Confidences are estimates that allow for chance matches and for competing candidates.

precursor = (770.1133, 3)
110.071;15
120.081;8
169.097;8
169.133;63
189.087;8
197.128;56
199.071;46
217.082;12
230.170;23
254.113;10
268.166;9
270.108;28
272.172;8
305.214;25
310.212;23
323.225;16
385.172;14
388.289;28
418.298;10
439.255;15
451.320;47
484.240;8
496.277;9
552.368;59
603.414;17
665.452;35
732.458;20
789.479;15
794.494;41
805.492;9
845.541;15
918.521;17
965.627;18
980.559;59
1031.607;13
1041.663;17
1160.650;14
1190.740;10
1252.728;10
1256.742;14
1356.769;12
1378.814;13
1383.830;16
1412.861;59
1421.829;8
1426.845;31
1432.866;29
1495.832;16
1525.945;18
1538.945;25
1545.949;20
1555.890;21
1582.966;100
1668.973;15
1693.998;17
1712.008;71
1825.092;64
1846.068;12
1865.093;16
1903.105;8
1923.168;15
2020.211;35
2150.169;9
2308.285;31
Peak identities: {"AP internal": 169.10, "PV-CO internal": 169.13, "a2+": 189.09, "PV internal": 197.13, "b2-H2O+": 199.07, "b2+": 217.08, "APV internal": 268.17, "b3-H2O+": 270.11, "cleaved tag": 305.21, "PVL internal": 310.21, "b4+": 385.17, "PVLE internal": 439.26, "y1+": 451.32, "b5+": 484.24, "PVLEG internal": 496.28, "y2+": 552.37, "GLK[+304.2071] internal": 603.41, "y3+": 665.45, "EGLK[+304.2071] internal": 732.46, "y4+": 794.49, "y6+": 980.56, "y7+": 1412.86, "y8+": 1525.95, "y9+": 1582.97, "y10-H2O+": 1694.00, "y10+": 1712.01, "y11+": 1825.09}
Proposed peptide: DTAPVLEGLK[+304.2071]GEEITK[+304.2071]
Probability: 99%
Could also be: -
Modified residues: a TMTpro tag on K10 and a TMTpro tag on K16
Calculated monoisotopic mass: 2307.3183 Da
Error: -0.1 ppm
Backbone bonds with an ion: 12 of 15
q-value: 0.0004
Protein's organism: Rattus norvegicus
Precursor neutral mass: 2307.318 Da
Order taken from the database: D1-T2, A3-P4, G11-E12

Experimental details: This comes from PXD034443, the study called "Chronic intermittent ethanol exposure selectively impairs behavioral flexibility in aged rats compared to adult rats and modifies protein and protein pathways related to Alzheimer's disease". Species sampled: Rattus norvegicus. Experimental condition: material: hippocampus; time: young adult (8 weeks old at start); tmt mix: ethanol gavage and water gavage rats; fraction: 19. Protease used: trypsin. Data were collected on Q Exactive HF.